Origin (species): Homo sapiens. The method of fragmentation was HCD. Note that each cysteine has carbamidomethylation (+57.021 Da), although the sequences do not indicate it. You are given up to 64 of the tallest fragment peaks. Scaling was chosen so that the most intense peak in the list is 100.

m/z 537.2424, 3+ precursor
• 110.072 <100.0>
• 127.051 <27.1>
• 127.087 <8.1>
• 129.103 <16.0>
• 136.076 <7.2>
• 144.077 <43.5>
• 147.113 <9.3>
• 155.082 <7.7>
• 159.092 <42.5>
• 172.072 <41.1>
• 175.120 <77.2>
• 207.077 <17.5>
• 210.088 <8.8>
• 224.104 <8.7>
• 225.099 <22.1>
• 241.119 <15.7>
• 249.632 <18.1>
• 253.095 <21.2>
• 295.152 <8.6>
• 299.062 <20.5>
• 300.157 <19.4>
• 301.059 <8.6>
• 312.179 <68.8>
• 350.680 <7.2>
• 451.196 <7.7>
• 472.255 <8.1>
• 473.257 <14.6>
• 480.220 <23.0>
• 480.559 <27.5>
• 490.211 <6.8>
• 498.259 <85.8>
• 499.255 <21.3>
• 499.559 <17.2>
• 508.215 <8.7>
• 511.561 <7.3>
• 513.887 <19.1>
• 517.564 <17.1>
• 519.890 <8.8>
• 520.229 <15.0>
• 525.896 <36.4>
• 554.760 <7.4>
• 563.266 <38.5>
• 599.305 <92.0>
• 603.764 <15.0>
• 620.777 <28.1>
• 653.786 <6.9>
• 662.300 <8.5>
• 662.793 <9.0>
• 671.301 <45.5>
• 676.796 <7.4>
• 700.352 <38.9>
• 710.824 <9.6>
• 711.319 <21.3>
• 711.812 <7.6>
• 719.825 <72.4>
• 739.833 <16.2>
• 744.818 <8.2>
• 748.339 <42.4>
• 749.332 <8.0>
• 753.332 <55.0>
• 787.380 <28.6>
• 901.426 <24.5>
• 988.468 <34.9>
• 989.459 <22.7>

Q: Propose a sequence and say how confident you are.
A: NGPTDHSNSTTWHR (99%)

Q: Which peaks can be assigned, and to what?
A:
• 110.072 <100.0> immonium H
• 127.051 <27.1> n/a
• 127.087 <8.1> internal-GP-CO
• 129.103 <16.0> n/a
• 136.076 <7.2> n/a
• 144.077 <43.5> a(2)
• 147.113 <9.3> n/a
• 155.082 <7.7> internal-GP
• 159.092 <42.5> immonium W
• 172.072 <41.1> b(2)
• 175.120 <77.2> y(1)
• 207.077 <17.5> n/a
• 210.088 <8.8> n/a
• 224.104 <8.7> n/a
• 225.099 <22.1> internal-HS
• 241.119 <15.7> y(3)-NH3^2
• 249.632 <18.1> y(3)^2
• 253.095 <21.2> internal-DH
• 295.152 <8.6> y(2)-NH3
• 299.062 <20.5> n/a
• 300.157 <19.4> y(4)^2
• 301.059 <8.6> n/a
• 312.179 <68.8> y(2)
• 350.680 <7.2> y(5)^2
• 451.196 <7.7> internal-PTDH
• 472.255 <8.1> n/a
• 473.257 <14.6> n/a
• 480.220 <23.0> y(12)^3
• 480.559 <27.5> y(12)^3+i
• 490.211 <6.8> n/a
• 498.259 <85.8> y(3)
• 499.255 <21.3> n/a
• 499.559 <17.2> n/a
• 508.215 <8.7> n/a
• 511.561 <7.3> n/a
• 513.887 <19.1> n/a
• 517.564 <17.1> n/a
• 519.890 <8.8> n/a
• 520.229 <15.0> n/a
• 525.896 <36.4> n/a
• 554.760 <7.4> n/a
• 563.266 <38.5> y(9)^2
• 599.305 <92.0> y(4)
• 603.764 <15.0> n/a
• 620.777 <28.1> y(10)^2
• 653.786 <6.9> n/a
• 662.300 <8.5> y(11)-H2O^2
• 662.793 <9.0> y(11)-NH3^2
• 671.301 <45.5> y(11)^2
• 676.796 <7.4> n/a
• 700.352 <38.9> y(5)
• 710.824 <9.6> y(12)-H2O^2
• 711.319 <21.3> y(12)-NH3^2
• 711.812 <7.6> n/a
• 719.825 <72.4> y(12)^2
• 739.833 <16.2> y(13)-NH3^2
• 744.818 <8.2> n/a
• 748.339 <42.4> y(13)^2
• 749.332 <8.0> n/a
• 753.332 <55.0> n/a
• 787.380 <28.6> y(6)
• 901.426 <24.5> y(7)
• 988.468 <34.9> y(8)
• 989.459 <22.7> n/a